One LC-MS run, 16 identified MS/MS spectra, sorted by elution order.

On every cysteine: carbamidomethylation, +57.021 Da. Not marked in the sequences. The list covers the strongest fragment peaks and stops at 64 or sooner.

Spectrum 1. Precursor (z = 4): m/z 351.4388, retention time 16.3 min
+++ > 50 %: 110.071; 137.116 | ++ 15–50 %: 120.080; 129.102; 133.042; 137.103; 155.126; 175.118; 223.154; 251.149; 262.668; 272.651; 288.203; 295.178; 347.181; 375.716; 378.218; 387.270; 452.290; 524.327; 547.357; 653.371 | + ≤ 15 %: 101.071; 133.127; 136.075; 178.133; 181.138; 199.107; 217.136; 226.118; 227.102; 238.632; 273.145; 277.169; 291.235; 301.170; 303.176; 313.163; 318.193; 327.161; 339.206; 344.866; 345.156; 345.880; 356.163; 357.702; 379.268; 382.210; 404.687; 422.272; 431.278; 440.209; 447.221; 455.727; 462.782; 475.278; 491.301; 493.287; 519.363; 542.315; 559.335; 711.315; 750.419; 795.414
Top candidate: HINKCPEHVLR, probability 99%
Matched intensity: 47%; Precursor neutral mass: 1401.726 Da
Fragment matches: 110.071 imm. H; 251.149 b2; 223.154 a2; 387.270 y3; 375.716 y6++; 524.327 y4; 288.203 y2; 175.118 y1; 653.371 y5; 347.181 precursor-NH3++++; 262.668 y4++; 133.042 imm. C(cam); 475.278 b4-H2O; 199.107 internal-PE-CO; 750.419 y6; 238.632 b4-NH3++; 447.221 y7-NH3++; 227.102 internal-PE; 493.287 b4; 455.727 y7++; 327.161 b5++; 440.209 b7++

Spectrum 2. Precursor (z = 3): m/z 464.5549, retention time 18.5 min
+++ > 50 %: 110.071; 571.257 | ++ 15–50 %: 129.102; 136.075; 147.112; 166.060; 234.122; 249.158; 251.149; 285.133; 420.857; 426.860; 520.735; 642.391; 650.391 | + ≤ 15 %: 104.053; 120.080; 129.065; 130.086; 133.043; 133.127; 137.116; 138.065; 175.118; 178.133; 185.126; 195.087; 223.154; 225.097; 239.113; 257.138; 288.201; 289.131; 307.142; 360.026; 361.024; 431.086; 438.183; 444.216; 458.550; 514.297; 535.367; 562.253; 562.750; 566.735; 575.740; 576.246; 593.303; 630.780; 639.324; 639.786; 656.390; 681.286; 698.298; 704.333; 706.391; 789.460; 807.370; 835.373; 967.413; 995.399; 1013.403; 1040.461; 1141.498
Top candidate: IHTGERPYMCK, probability 99%
Matched intensity: 54%; Precursor neutral mass: 1390.643 Da
Fragment matches: 110.071 imm. H; 571.257 y9++; 426.860 y10+++; 251.149 b2; 129.102 y1-H2O; 136.075 imm. Y; 520.735 y8++; 147.112 y1; 307.142 y2; 458.550 precursor-H2O+++; 133.043 imm. C(cam); 223.154 a2; 130.086 y1-NH3; 639.786 y10++; 630.780 y10-H2O++; 239.113 internal-HT; 698.298 y5; 444.216 internal-TGER; 1040.461 y8; 104.053 imm. M; 438.183 y3; 289.131 y2-H2O; 562.750 y9-NH3++; 1141.498 y9; 562.253 y9-H2O++

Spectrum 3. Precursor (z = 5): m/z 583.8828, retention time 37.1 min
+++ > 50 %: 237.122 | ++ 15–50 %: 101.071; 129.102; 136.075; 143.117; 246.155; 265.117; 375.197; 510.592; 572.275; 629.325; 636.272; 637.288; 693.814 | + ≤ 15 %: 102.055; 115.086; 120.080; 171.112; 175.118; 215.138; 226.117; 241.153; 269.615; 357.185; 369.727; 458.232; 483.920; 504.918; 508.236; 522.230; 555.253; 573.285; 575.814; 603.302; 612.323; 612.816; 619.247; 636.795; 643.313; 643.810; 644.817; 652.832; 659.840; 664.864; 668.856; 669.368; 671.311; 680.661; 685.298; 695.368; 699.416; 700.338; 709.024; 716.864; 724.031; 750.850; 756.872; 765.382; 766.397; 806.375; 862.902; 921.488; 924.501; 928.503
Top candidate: TYEEGLKHEANNPQLKEGLQNM[Oxidation]EAR, probability 90%
Matched intensity: 62%; Precursor neutral mass: 2914.378 Da
Fragment matches: 237.122 a2; 136.075 imm. Y; 636.272 y5; 693.814 b12++; 265.117 b2; 375.197 y3; 246.155 y2; 101.071 imm. Q; 143.117 internal-GL-CO; 572.275 y5-CH4SO; 510.592 y13+++; 522.230 y4; 226.117 internal-PQ; 175.118 y1; 171.112 internal-GL; 652.832 y11++; 685.298 b12-NH3++; 636.795 b11++; 102.055 imm. E; 756.872 y13-NH3++; 862.902 b15++; 765.382 y13++; 806.375 b14++; 458.232 y4-CH4SO; 619.247 y5-NH3; 700.338 y6-CH4SO; 357.185 y3-H2O; 716.864 y12++

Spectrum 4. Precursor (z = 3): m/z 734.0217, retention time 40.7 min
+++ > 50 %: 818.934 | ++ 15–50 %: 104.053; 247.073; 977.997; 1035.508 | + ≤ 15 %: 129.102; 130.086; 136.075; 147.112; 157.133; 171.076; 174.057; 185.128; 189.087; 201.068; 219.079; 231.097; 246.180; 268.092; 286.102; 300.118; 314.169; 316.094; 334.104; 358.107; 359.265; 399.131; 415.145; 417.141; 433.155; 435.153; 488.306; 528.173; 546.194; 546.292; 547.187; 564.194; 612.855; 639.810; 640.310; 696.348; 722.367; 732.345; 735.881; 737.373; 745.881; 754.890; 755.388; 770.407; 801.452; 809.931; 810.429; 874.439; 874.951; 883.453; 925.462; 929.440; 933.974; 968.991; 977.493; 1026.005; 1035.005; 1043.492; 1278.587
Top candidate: MDSTEPPYSQKRYEEIVK, probability 99%
Matched intensity: 71%; Precursor neutral mass: 2199.043 Da
Fragment matches: 818.934 y13++; 247.073 b2; 977.997 y16++ M+1; 104.053 imm. M; 1035.508 y17++ M+1; 977.493 y16++; 770.407 y12++; 219.079 a2; 1035.005 y17++; 883.453 y14++; 417.141 b4-H2O; 810.429 y13-NH3++; 171.076 internal-ST-H2O; 147.112 y1; 874.951 y14-NH3++; 933.974 y15++; 334.104 b3; 246.180 y2; 874.439 y14-H2O++; 809.931 y13-H2O++; 129.102 y1-H2O; 130.086 y1-NH3; 968.991 y16-NH3++; 136.075 imm. Y; 435.153 b4; 359.265 y3; 433.155 internal-DSTE; 1026.005 y17-H2O++; 564.194 b5; 316.094 b3-H2O; 231.097 internal-TE; 925.462 y15-NH3++; 189.087 internal-ST; 488.306 y4

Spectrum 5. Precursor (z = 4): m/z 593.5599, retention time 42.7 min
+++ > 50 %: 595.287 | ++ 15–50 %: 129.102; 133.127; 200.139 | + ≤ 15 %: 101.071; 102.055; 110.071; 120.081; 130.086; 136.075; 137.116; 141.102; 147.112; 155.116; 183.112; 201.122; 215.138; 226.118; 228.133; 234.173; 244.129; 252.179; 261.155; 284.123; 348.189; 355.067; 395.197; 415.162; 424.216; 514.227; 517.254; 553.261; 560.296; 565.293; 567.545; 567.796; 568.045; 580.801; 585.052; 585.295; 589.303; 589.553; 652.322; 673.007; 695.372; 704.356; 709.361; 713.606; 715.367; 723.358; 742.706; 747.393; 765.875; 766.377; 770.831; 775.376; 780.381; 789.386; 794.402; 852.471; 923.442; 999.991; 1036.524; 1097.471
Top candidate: NIKDKLENEQEKLHVEYNK, probability 90%
Matched intensity: 36%; Precursor neutral mass: 2370.210 Da
Fragment matches: 129.102 y1-H2O; 200.139 a2; 715.367 y17+++; 589.303 precursor-NH3++++; 136.075 imm. Y; 589.553 precursor-NH3++++ M+1; 789.386 y6; 147.112 y1; 130.086 y1-NH3; 652.322 y5; 102.055 imm. E; 110.071 imm. H; 553.261 y4; 101.071 imm. Q; 261.155 y2; 244.129 y2-NH3; 228.133 b2; 765.875 y12++; 424.216 y3; 704.356 b17+++; 395.197 y6++; 999.991 y16-NH3++

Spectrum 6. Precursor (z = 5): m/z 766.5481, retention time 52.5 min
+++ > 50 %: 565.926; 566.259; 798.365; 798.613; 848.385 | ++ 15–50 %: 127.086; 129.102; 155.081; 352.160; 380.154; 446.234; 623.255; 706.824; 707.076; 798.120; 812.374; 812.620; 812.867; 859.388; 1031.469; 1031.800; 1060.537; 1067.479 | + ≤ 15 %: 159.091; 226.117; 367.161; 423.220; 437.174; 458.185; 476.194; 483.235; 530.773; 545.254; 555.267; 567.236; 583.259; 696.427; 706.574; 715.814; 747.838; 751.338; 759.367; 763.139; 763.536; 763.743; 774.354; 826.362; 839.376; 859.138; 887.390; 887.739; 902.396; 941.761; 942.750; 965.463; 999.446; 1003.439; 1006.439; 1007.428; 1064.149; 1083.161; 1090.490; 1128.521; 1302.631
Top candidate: GPAGNWGPPGDYPDRGGPPCKPPAPEDEDEAWRQR, probability 90%
Matched intensity: 46%; Precursor neutral mass: 3827.704 Da
Fragment matches: 566.259 y14+++ M+1; 848.385 y14++; 565.926 y14+++; 1031.800 y27+++ M+1; 127.086 a2; 155.081 b2; 380.154 b5-NH3; 623.255 b7-NH3; 1031.469 y27+++; 1067.479 b21++; 1006.439 b11; 423.220 y6++; 715.814 y11++; 1003.439 b20++; 545.254 y8++; 159.091 imm. W; 226.117 b3; 826.362 b17++; 555.267 a6; 751.338 y12++; 583.259 b6; 483.235 internal-PPCK; 839.376 y14-H2O++; 367.161 internal-PPGD; 941.761 y24+++; 763.139 precursor-NH3^5

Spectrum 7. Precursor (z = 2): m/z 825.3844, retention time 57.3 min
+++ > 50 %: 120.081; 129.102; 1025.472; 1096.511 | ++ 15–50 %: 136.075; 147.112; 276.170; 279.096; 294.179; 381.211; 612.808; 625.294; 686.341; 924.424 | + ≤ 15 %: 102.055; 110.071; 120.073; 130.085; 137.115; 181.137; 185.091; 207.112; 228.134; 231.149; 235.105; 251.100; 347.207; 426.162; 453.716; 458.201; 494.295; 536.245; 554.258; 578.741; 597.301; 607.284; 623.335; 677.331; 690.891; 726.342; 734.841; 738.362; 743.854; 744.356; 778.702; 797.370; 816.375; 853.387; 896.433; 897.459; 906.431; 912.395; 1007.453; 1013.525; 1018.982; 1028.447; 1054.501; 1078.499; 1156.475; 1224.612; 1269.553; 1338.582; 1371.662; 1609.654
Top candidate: YDFKATADDELSFK, probability 99%
Matched intensity: 93%; Precursor neutral mass: 1648.754 Da
Fragment matches: 129.102 y1-H2O; 1096.511 y10; 1025.472 y9; 120.081 imm. F; 276.170 y2-H2O; 686.341 y12++; 279.096 b2; 381.211 y3; 924.424 y8; 625.294 b5; 612.808 y11++; 294.179 y2; 136.075 imm. Y; 147.112 y1; 1224.612 y11; 853.387 y7; 426.162 b3; 738.362 y6; 1078.499 y10-H2O; 494.295 y4; 607.284 b5-H2O; 816.375 precursor-H2O++; 623.335 y5; 130.085 y1-NH3; 726.342 b6; 554.258 b4; 251.100 a2; 1371.662 y12; 1156.475 b10; 744.356 y13++ M+1; 743.854 y13++; 912.395 b8; 207.112 internal-SF-CO; 1338.582 b12-H2O; 536.245 b4-H2O; 1269.553 b11; 677.331 y12-H2O++; 102.055 imm. E; 347.207 internal-FKA; 453.716 y8-H2O++; 1007.453 y9-H2O; 597.301 a5; 578.741 b10++; 797.370 b7; 734.841 y13-H2O++; 235.105 internal-SF

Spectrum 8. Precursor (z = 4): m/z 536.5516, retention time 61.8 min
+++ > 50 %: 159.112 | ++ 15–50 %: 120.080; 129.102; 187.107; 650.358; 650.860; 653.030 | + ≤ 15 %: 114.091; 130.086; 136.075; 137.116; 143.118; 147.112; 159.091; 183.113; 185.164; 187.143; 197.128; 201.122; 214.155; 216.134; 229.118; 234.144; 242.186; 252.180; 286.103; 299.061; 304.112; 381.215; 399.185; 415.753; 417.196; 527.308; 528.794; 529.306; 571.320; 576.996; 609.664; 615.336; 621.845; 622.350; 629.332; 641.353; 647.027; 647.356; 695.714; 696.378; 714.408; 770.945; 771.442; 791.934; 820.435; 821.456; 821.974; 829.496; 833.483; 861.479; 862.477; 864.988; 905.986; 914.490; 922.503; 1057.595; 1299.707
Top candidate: SVLDSTLKGPGNLNRPIFSK, probability 99%
Matched intensity: 76%; Precursor neutral mass: 2142.177 Da
Fragment matches: 159.112 a2; 653.030 y18+++; 650.860 y12++ M+1; 187.107 b2; 650.358 y12++; 129.102 y1-H2O; 120.080 imm. F; 714.408 y13++; 615.336 y17+++; 576.996 y16+++; 229.118 internal-LD; 147.112 y1; 234.144 y2; 622.350 y11++ M+1; 621.845 y11++; 771.442 y14++ M+1; 864.988 y16++; 201.122 internal-LD-CO; 922.503 y17++; 770.945 y14++; 1299.707 y12; 130.086 y1-NH3; 242.186 internal-LK; 286.103 internal-DST-H2O; 641.353 y12-H2O++; 417.196 internal-LDST; 304.112 internal-DST; 381.215 y3; 861.479 y7; 216.134 y2-H2O

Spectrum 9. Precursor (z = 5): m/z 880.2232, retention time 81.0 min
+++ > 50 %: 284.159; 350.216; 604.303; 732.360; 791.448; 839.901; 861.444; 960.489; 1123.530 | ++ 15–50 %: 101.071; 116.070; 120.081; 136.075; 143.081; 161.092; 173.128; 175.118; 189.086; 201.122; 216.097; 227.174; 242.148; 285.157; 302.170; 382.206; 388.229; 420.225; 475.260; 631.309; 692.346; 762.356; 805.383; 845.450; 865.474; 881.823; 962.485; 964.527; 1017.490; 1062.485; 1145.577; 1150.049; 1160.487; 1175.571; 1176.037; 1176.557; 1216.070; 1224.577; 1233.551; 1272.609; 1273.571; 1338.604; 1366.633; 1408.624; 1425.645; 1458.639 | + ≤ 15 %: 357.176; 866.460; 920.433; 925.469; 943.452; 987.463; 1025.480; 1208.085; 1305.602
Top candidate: STLMDTLFNTKFEGEPATHTQPGVQLQSNTYDLQESNVR, probability 90%
Matched intensity: 43%; Precursor neutral mass: 4396.080 Da
Fragment matches: 284.159 b3-H2O; 732.360 y6; 1123.530 y9; 604.303 y5; 475.260 y4; 189.086 b2; 845.450 y7; 302.170 b3; 762.356 b7; 101.071 imm. Q; 136.075 imm. Y; 175.118 y1; 161.092 a2; 1224.577 y10; 1425.645 y12; 242.148 internal-QL; 120.081 imm. F; 382.206 internal-QPGV; 1338.604 y11; 388.229 y3; 805.383 y21+++; 1408.624 y12-NH3; 216.097 internal-NT; 357.176 internal-DLQ; 943.452 y8-NH3

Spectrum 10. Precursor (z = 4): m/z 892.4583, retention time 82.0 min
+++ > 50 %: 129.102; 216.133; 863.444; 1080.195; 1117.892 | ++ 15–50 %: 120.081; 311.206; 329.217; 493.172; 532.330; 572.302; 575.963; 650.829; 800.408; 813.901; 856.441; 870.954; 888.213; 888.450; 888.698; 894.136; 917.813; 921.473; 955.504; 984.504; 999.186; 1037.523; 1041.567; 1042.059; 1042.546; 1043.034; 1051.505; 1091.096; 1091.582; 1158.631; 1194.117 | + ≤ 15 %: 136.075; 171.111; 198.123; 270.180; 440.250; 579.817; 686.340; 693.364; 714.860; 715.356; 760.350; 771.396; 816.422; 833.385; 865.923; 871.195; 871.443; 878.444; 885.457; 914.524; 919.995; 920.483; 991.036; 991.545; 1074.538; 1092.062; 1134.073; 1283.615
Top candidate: SKLQDMLANLRDVDELPSLQPSVGSPSRPSSSR, probability 90%
Matched intensity: 55%; Precursor neutral mass: 3565.804 Da
Fragment matches: 863.444 y17++; 1117.892 y31+++; 216.133 b2; 1080.195 y30+++; 921.473 b16++; 1037.523 y29+++; 650.829 y13++; 999.186 y28+++; 329.217 b3; 984.504 y19++; 311.206 b3-H2O; 575.963 y17+++; 800.408 b14++; 955.504 y27+++; 917.813 y26+++; 572.302 b5; 888.213 precursor-NH3++++; 894.136 y25+++; 856.441 y8-NH3; 198.123 b2-H2O; 919.995 y18++; 816.422 b7; 715.356 y14++ M+1; 714.860 y14++; 1134.073 b20++; 771.396 y15++; 440.250 b4-NH3; 693.364 b12++; 1283.615 y13-NH3

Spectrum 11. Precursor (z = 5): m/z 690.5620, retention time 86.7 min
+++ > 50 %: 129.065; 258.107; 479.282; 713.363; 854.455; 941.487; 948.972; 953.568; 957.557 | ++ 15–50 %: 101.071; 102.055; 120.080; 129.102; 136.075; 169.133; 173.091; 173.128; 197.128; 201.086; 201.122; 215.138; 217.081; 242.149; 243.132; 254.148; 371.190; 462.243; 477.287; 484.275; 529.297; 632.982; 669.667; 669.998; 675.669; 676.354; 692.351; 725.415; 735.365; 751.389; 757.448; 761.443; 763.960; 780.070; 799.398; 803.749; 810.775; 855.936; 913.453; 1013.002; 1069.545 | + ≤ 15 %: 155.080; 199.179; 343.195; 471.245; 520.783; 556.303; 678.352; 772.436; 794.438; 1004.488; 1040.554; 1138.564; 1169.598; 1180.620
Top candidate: KASELPVSEVASILQADLQNGLNKCEVSHRR, probability 90%
Matched intensity: 42%; Precursor neutral mass: 3447.774 Da
Fragment matches: 941.487 b9; 948.972 y16++; 713.363 y18+++; 529.297 b5; 1013.002 y17++; 101.071 imm. Q; 102.055 imm. E; 913.453 y15++; 780.070 y20+++; 1069.545 y18++; 725.415 b7; 803.749 y21+++; 855.936 y14++; 675.669 y17+++; 799.398 y13++; 735.365 y12++; 632.982 y16+++; 462.243 b9-H2O++; 1004.488 y17-NH3++; 520.783 b10++; 1040.554 b10; 794.438 b8-H2O; 471.245 b9++; 1180.620 b12-H2O; 556.303 b11++; 1169.598 y20++; 678.352 y11++

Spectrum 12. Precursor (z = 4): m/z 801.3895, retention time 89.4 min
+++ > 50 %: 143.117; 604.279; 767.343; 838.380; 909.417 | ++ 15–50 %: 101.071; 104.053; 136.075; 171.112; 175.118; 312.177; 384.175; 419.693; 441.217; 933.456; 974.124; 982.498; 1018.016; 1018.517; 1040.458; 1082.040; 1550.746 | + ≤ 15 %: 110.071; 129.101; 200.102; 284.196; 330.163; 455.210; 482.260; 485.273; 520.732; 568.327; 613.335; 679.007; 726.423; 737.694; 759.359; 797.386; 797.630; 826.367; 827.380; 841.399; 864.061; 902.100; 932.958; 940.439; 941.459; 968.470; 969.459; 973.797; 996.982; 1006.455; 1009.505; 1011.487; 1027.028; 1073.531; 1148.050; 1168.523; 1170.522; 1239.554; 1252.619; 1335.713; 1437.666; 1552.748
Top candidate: GLLSELLHNCDGQLKGEVAQMAAYYEHR, probability 99%
Matched intensity: 85%; Precursor neutral mass: 3201.529 Da
Fragment matches: 838.380 y6; 767.343 y5; 909.417 y7; 604.279 y4; 143.117 a2; 104.053 imm. M; 136.075 imm. Y; 1082.040 b20++; 1040.458 y8; 1018.517 b19++ M+1; 171.112 b2; 312.177 y2; 974.124 y25+++ M+1; 1018.016 b19++; 101.071 imm. Q; 441.217 y3; 175.118 y1; 384.175 y5++; 982.498 b18++; 933.456 b17++ M+1; 1550.746 b14; 419.693 y6++; 284.196 b3; 826.367 y21+++; 932.958 b17++; 1239.554 y10; 1011.487 y26+++; 1073.531 b20-NH3++; 110.071 imm. H; 455.210 y7++; 1437.666 b13; 520.732 y8++; 1168.523 y9; 330.163 internal-LSE; 1009.505 b19-NH3++; 973.797 y25+++; 1170.522 y20++; 726.423 b7; 1252.619 b11; 200.102 internal-AQ; 679.007 b19+++; 482.260 b5-H2O; 864.061 y22+++

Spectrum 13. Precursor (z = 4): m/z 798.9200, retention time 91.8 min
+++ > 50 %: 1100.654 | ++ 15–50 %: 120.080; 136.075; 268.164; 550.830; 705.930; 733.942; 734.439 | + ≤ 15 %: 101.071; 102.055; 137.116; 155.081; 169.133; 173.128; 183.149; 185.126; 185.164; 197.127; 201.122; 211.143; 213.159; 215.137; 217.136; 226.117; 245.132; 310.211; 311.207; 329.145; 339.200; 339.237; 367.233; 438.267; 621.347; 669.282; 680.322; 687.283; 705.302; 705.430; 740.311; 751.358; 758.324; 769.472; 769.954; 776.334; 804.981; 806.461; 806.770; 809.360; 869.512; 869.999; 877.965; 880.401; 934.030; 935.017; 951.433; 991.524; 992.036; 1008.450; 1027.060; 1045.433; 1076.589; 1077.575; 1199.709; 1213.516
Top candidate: STSASAEAAPDGPALEEAAGPLVPGLVLGGFGKR, probability 90%
Matched intensity: 66%; Precursor neutral mass: 3191.651 Da
Fragment matches: 1100.654 y11; 734.439 y7; 550.830 y11++; 120.080 imm. F; 733.942 y15++; 705.930 y14++ M+1; 268.164 internal-GPL; 705.430 y14++; 776.334 b9; 758.324 b9-H2O; 211.143 internal-PL; 934.030 y19++; 769.472 y16++; 438.267 y13+++; 185.164 internal-LV-CO; 804.981 y17++; 869.512 y18++; 183.149 internal-PL-CO; 367.233 internal-GPLV; 621.347 y6; 169.133 internal-VP-CO; 155.081 internal-GP; 339.200 internal-GPAL; 705.302 b8; 687.283 b8-H2O; 329.145 b4-H2O; 226.117 internal-GPA; 310.211 internal-PLV; 213.159 internal-LV; 1213.516 b14; 185.126 internal-AL; 197.127 internal-VP; 102.055 imm. E; 1045.433 b12; 1199.709 y12

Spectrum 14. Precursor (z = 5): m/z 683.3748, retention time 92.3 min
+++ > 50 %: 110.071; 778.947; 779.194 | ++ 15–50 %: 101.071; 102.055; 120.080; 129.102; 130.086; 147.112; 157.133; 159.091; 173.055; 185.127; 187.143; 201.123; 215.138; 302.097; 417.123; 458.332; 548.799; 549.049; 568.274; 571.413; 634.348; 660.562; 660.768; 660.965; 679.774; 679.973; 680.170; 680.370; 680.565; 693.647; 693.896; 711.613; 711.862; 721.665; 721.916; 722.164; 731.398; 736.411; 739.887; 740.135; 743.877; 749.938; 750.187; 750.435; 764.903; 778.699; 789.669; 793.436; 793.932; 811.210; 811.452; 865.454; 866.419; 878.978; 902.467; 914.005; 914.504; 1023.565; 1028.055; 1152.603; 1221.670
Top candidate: DGEDIILRVPIHDIAAVSYVRDDAAHLVVLK, probability 90%
Matched intensity: 41%; Precursor neutral mass: 3411.838 Da
Fragment matches: 110.071 imm. H; 679.973 precursor-NH3^5; 914.504 b17++; 793.932 b14++; 680.370 precursor-NH3^5 M+2; 147.112 y1; 680.170 precursor-NH3^5 M+1; 417.123 b4; 679.774 precursor-H2O^5; 102.055 imm. E; 731.398 y20+++; 914.005 y17++; 129.102 y1-H2O; 130.086 y1-NH3; 680.565 precursor-NH3^5 M+3; 302.097 b3; 793.436 y14++; 173.055 b2; 458.332 y4; 571.413 y5; 1221.670 b11; 902.467 b25+++; 1028.055 y19++

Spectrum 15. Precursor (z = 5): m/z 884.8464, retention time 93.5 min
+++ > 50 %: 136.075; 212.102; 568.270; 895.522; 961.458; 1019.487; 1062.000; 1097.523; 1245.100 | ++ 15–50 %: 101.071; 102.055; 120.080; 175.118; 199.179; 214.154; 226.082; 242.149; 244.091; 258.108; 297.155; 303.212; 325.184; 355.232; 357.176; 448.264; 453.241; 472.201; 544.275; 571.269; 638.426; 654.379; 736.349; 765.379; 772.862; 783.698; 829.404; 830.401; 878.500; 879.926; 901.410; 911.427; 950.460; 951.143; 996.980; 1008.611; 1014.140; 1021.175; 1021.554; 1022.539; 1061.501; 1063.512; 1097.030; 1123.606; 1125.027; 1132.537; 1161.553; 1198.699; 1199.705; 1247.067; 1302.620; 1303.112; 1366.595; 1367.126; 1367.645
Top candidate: QILLGIQELLNEPNIQDPAQAEAYTIYCQNRVEYEKR, probability 98%
Matched intensity: 68%; Precursor neutral mass: 4419.196 Da
Fragment matches: 1019.487 y25+++; 568.270 internal-PNIQD; 1097.523 y17++ M+1; 1245.100 y20++; 1062.000 y16++ M+1; 961.458 y14++; 895.522 b8; 212.102 internal-PN; 136.075 imm. Y; 879.926 y13++; 1008.611 b9; 1097.030 y17++; 1061.501 y16++; 1303.112 y21++ M+1; 996.980 y15++; 772.862 y11++; 244.091 internal-NE; 830.401 y20+++; 242.149 b2; 175.118 y1; 829.404 y12++; 325.184 internal-PNI; 638.426 b6; 101.071 a1; 355.232 b3; 214.154 a2; 1302.620 y21++; 226.082 internal-NE-H2O; 102.055 imm. E; 297.155 internal-PAQ; 453.241 internal-PNIQ; 357.176 internal-LNE; 911.427 y22+++; 258.108 internal-QE; 303.212 y2; 878.500 b8-NH3

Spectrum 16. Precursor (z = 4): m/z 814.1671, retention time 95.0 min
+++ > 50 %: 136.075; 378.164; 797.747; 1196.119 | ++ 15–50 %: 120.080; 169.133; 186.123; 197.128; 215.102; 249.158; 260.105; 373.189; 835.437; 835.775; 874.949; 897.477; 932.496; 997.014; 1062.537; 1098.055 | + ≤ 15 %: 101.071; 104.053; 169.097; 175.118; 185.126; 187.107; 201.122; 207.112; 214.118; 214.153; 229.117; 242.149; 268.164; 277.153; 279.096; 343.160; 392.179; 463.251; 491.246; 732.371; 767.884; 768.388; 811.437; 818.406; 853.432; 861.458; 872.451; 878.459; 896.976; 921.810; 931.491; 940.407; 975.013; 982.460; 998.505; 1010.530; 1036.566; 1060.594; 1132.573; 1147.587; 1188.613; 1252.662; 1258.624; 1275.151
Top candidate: VDYLMQLPVAMEAATNKDELIAYELTRR, probability 90%
Matched intensity: 72%; Precursor neutral mass: 3252.639 Da
Fragment matches: 136.075 imm. Y; 1196.119 y21++; 797.747 y21+++; 378.164 b3; 260.105 internal-MQ; 835.775 y22+++ M+1; 1098.055 y19++; 1062.537 y18++; 373.189 internal-LMQ; 932.496 y16++; 169.133 internal-PV-CO; 215.102 b2; 997.014 y17++; 249.158 internal-YL-CO; 197.128 internal-PV; 897.477 y15++ M+1; 835.437 y22+++; 104.053 imm. M; 392.179 internal-DYL; 214.153 internal-QL-CO; 268.164 internal-PVA; 1252.662 y22++; 896.976 y15++; 491.246 b4; 732.371 y19+++; 861.458 y14++; 1147.587 y20++; 277.153 internal-YL; 242.149 internal-QL; 187.107 a2; 921.810 y24+++; 185.126 internal-IA; 279.096 internal-DY; 101.071 imm. Q; 463.251 a4; 175.118 y1

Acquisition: Sampled organism(s): Homo sapiens. enzyme=trypsin. Precursor fragmentation: HCD.